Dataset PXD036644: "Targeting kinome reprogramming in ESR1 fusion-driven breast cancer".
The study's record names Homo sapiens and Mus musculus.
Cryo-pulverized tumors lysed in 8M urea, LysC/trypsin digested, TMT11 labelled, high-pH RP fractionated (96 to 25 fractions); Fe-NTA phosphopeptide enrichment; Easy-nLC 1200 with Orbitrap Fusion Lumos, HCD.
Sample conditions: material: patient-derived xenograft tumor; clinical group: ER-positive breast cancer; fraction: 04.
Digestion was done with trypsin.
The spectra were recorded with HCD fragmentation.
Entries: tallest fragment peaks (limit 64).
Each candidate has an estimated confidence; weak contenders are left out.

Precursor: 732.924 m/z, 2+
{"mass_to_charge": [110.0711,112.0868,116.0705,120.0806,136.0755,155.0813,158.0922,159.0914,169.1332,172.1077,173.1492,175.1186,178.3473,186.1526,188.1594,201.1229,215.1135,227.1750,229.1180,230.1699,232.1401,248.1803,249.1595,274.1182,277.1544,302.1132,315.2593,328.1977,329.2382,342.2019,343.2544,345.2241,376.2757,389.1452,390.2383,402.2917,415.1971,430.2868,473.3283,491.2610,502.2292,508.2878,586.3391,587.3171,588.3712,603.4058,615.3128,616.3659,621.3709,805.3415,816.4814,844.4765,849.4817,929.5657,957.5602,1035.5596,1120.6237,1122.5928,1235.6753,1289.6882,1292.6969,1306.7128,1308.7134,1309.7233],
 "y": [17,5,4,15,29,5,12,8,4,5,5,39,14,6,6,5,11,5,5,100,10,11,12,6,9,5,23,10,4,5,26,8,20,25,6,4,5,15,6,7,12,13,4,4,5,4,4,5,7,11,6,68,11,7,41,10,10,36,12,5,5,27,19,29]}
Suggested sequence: (tmt)-LSWDLIYLGR
Match confidence: firm, 99%
Alternatives: none close
Mods: a TMT 6/10/11-plex tag on the N-terminus | Molecular formula: C67[13C]4H110N15[15N]O17 | Calculated mass: 1463.8339 Da | Share of listed intensity explained: 72% | Cleavages seen: 8 of 9 | Order not fixed by the main ion series: D4-L5
Fragment matches:
230.1699: cleaved tag
844.4765: b_5
957.5602: b_6
175.1186: y_1
1122.5928: y_9
136.0755: imm. Y
343.2544: b_1
389.1452: internal SWD
315.2593: a_1
430.2868: b_2
508.2878: y_4
158.0922: y_1-NH3
249.1595: internal IY-CO
502.2292: internal SWDL
215.1135: y_2-NH3
849.4817: y_7
1120.6237: b_7
328.1977: y_3-NH3
232.1401: y_2
1035.5596: y_8
277.1544: internal IY
159.0914: imm. W
345.2241: y_3
929.5657: a_6
621.3709: y_5
491.2610: y_4-NH3
274.1182: internal SW
816.4814: a_5
390.2383: internal LIY
227.1750: internal LI
201.1229: internal DL-CO
588.3712: a_3
415.1971: internal WDL
229.1180: internal DL
302.1132: internal WD
112.0868: imm. R-NH3
342.2019: internal DLI
616.3659: b_3
402.2917: a_2